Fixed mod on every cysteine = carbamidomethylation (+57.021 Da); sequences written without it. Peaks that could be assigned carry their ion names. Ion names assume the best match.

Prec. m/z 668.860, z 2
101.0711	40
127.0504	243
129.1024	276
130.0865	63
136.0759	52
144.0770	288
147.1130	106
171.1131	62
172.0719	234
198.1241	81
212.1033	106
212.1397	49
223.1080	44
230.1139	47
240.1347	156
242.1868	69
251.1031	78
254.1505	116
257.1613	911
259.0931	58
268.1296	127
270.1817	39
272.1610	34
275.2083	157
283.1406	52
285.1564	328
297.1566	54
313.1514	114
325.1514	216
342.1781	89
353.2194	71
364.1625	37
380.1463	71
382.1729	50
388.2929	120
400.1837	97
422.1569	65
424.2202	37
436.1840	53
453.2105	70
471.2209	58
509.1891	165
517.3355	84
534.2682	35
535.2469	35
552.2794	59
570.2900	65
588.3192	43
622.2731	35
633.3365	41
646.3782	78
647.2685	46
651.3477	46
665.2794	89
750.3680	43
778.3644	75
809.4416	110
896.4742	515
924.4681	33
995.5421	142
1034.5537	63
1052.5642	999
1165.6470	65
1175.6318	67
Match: no confident match

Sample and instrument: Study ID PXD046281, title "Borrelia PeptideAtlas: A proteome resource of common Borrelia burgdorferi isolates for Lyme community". Sample species: Borreliella burgdorferi. Sample details: run type: fraction series; strain: B31-5A4; extract: total proteome, high pH reversed-phase fractionation; fraction: fraction 11.